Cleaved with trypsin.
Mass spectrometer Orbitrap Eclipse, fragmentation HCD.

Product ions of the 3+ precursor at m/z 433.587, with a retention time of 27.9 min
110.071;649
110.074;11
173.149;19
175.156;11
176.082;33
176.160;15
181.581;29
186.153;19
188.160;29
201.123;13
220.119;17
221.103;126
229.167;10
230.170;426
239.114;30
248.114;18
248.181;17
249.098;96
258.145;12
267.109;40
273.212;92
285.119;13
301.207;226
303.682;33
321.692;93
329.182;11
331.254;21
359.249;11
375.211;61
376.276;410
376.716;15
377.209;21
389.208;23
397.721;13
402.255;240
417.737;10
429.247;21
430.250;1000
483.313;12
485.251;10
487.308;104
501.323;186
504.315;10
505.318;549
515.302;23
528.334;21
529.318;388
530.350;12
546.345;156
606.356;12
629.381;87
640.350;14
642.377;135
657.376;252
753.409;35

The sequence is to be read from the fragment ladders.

With a charge of 3+, the precursor at m/z 433.587 amounts to 1297.739 Da as a neutral molecule.

From a start of water plus a proton (19.018), the y ions read from the C-terminal end:
y1 376.276: +357.258 = K(+229.16)
y2 505.318: +129.042 = E
y3 642.377: +137.059 = H
Gap from the last y ion to MH+: 656.37 = an open gap

Here is the b series, read from the N-terminus and starting from a proton (1.007):
b1 301.207: +300.200 = A with the terminal +229.16
b2 430.250: +129.043 = E
b3 529.318: +99.068 = V
b4 657.376: +128.058 = Q
Taking water and the last b ion from MH+ leaves 623.36 = an open gap

The matched peptide reads [TMT6plex]-AEVQHEK[TMT6plex] and has a calculated mass of 1297.740 Da.

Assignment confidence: 0.99
Fragment ions:
376.276 → y1
505.318 → y2
642.377 → y3
321.692 → y3^2
301.207 → b1
430.250 → b2
529.318 → b3
657.376 → b4
397.721 → b5^2
359.249 → y1-NH3
487.308 → y2-H2O
753.409 → y4-NH3
376.716 → y4-H2O^2
377.209 → y4-NH3^2
640.350 → b4-NH3
389.208 → b5-NH3^2
273.212 → a1
402.255 → a2
501.323 → a3
629.381 → a4
239.114 → int. HE-CO
249.098 → int. HE-H2O
267.109 → int. HE
110.071 → imm. H
230.170 → tag ion